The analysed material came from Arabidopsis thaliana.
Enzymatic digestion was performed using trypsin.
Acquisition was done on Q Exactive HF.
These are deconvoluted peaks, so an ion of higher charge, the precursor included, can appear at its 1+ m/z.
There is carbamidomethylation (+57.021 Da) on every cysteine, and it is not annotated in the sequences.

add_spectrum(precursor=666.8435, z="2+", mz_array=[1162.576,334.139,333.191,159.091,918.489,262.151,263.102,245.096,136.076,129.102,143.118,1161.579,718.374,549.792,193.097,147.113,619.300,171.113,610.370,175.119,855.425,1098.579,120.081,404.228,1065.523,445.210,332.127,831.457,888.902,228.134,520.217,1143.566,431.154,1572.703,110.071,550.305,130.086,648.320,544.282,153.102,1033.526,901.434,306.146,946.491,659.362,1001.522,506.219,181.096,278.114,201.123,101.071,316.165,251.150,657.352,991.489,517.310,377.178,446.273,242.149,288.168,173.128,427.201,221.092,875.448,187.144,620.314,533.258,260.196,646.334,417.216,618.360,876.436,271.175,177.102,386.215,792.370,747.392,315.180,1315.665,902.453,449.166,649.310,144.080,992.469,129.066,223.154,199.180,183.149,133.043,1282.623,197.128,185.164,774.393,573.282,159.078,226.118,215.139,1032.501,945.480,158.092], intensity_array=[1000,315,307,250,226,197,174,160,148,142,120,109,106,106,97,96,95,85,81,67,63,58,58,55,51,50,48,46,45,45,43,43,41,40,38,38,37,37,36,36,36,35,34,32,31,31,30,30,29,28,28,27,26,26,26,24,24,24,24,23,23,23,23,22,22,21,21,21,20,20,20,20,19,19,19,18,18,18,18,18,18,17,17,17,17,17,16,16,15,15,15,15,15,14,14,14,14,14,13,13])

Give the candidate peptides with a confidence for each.
AVPM[+15.9949]SLVLEDSR [99%]

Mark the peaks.
mz,ion
143.118,a2
153.102,b2-H2O
158.092,y1-NH3
171.113,b2
175.119,y1
262.151,y2
332.127,internal PM[+15.9949]S
377.178,y3
445.210,internal PM[+15.9949]SL
506.219,y4
544.282,internal PM[+15.9949]SLV
573.282,y10-NH3^2
619.300,y5
718.374,y6
831.457,y7
918.489,y8
1001.522,y9-CH4SO
1065.523,y9
1098.579,y10-CH4SO
1162.576,y10